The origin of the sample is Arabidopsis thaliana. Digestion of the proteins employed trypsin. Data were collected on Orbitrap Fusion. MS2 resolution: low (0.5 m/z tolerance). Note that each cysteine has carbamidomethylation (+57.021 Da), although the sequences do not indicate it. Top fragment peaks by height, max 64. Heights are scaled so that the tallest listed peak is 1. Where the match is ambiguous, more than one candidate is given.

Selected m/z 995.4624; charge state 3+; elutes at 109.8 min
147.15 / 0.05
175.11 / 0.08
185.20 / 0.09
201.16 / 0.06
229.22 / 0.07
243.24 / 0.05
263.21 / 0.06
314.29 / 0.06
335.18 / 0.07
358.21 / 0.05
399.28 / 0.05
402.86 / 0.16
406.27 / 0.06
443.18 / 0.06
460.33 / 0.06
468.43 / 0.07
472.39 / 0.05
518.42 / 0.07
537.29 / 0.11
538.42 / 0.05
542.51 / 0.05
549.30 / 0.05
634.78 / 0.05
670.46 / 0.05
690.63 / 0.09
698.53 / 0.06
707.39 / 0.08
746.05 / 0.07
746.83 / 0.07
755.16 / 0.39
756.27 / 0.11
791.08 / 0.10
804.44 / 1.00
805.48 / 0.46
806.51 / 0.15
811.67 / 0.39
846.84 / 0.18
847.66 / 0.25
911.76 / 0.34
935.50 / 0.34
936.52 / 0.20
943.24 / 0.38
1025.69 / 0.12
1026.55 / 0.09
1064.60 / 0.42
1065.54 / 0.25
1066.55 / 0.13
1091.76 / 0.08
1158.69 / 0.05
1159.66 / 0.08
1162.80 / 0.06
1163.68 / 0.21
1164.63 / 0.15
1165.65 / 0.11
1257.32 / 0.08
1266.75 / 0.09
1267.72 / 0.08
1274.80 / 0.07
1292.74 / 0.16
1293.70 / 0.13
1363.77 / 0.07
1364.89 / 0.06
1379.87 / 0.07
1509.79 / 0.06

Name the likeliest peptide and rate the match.
DM[Oxidation]SQADFGRLELELAEVEMPGLMACR [very high, 99%]

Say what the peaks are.
175.11 -> y1+; 335.18 -> y2+; 406.27 -> y3+; 537.29 -> y4+; 707.39 -> y6+; 804.44 -> y7+; 402.86 -> y7++; 935.50 -> y8+; 468.43 -> y8++; 1064.60 -> y9+; 1163.68 -> y10+; 1292.74 -> y11+; 1363.77 -> y12+; 263.21 -> b2+; 549.30 -> b5+; 1266.75 -> b11+; 1379.87 -> b12+; 690.63 -> b12++; 755.16 -> b13++; 811.67 -> b14++; 846.84 -> b15++; 911.76 -> b16++; 1025.69 -> b18++; 1274.80 -> y11-H2O+; 460.33 -> b4-H2O+; 746.05 -> b13-H2O++; 538.42 -> y4+ iso1; 805.48 -> y7+ iso1; 936.52 -> y8+ iso1; 1065.54 -> y9+ iso1; 1164.63 -> y10+ iso1; 1267.72 -> b11+ iso1; 1293.70 -> y11+ iso1; 1364.89 -> y12+ iso1